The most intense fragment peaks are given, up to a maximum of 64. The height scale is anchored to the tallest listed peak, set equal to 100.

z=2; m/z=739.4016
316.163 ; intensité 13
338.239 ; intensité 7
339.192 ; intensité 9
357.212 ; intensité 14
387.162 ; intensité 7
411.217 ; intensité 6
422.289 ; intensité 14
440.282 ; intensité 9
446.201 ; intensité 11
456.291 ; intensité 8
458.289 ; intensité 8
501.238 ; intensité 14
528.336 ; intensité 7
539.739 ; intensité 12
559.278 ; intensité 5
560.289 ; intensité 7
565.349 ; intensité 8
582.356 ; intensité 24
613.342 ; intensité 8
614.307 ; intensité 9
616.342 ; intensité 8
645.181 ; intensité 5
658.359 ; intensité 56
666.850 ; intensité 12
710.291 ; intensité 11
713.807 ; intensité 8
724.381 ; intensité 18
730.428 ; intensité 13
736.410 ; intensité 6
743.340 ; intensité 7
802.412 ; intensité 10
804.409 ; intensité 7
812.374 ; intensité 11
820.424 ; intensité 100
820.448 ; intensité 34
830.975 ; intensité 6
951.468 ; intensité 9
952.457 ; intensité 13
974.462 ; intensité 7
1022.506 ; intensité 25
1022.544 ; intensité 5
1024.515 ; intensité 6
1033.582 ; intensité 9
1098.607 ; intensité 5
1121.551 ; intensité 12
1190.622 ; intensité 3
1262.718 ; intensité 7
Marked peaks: 820.424: y7+; 658.359: b6+; 1022.506: y9+; 357.212: b3+; 802.412: y7-H2O+; 951.468: y8+
Candidates, best first: {"DKIVAMPSSNLFR": 0.90}
Mods: none | Theoretical neutral mass: 1476.7759 Da | Precursor mass error: +8.6 ppm | Matched intensity: 35% | Backbone bonds with an ion: 4 of 12 | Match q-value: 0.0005 | Protein match: Outer membrane cobalamin receptor protein (SAMN05444388_10111, A0A1M5FM86) | Location: 515-527 | Species: Flavobacterium johnsoniae | Stretches of unproven order: D1-I3, P7-R13

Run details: The sample was prepared from Flavobacterium johnsoniae. Sample details: medium: CYE medium. The enzyme used for digestion was trypsin. Acquisition instrument: timsTOF Pro.